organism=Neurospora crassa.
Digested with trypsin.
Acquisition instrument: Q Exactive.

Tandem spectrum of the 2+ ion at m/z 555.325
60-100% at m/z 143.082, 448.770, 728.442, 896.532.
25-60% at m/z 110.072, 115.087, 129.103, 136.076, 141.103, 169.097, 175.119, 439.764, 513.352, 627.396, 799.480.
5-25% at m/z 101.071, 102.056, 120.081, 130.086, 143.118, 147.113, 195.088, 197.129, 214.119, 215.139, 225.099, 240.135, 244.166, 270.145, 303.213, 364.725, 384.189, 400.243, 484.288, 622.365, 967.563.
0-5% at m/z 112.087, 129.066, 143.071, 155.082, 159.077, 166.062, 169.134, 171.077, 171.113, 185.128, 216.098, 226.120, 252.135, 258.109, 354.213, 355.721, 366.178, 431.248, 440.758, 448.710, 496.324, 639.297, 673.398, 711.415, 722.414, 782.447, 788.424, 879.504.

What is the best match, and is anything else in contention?
AAAPATNPLKR - 0.99

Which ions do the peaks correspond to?
175.12 (y1); 303.21 (y2); 513.35 (y4); 627.40 (y5); 728.44 (y6); 364.73 (y6²⁺); 799.48 (y7); 400.24 (y7²⁺); 896.53 (y8); 448.77 (y8²⁺); 967.56 (y9); 484.29 (y9²⁺); 143.08 (b2); 214.12 (b3); 496.32 (y4-NH3); 711.42 (y6-NH3); 355.72 (y6-H2O²⁺); 782.45 (y7-NH3); 879.50 (y8-NH3); 439.76 (y8-H2O²⁺); 115.09 (a2); 141.10 (internal-AP-CO); 169.10 (internal-AP); 216.10 (internal-TN); 240.14 (internal-AAP); 252.14 (internal-PAT-H2O); 270.15 (internal-PAT); 384.19 (internal-PATN); 112.09 (imm(R-NH3))